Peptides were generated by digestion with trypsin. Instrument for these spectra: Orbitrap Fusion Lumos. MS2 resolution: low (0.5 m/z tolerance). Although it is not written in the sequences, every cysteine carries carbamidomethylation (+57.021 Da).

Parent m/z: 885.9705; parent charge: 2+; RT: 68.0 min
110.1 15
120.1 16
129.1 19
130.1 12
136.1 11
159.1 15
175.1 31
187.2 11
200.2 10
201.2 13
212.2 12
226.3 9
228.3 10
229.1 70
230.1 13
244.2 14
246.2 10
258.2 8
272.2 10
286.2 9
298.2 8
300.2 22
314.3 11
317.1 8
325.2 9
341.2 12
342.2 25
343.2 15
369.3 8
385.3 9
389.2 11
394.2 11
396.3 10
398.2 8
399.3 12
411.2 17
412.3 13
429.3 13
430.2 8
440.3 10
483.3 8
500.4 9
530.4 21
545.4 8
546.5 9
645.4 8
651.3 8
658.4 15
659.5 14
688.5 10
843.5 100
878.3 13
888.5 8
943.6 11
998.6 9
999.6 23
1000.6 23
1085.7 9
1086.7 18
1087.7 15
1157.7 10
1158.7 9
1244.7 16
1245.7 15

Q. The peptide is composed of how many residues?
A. The peptide has 17 residues.

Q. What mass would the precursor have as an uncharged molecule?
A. 1769.926 Da, calculated as (m/z − 1.00728) × 2.

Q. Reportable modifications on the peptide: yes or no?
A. No reportable modification.

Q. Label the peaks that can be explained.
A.
175.1  y1 +R
389.2  y3 +LT
545.4  y5 +GV
998.6  y9
1085.7  y10 +S
229.1  b2 +NN
342.2  b3 +L
429.3  b4 +S
258.2  y2-H2O
212.2  b2-NH3
325.2  b3-NH3
411.2  b4-H2O
201.2  a2
314.3  a3
658.4  y6 or a7

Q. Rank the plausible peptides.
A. NNLSVSASPQDIGVLTR
Probability correct: 99%

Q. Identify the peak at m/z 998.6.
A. Identity of m/z 998.6: y9 - the last 9 residues (PQDIGVLTR), charge 1+.

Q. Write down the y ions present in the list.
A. y1, y3, y5, y9 and y10.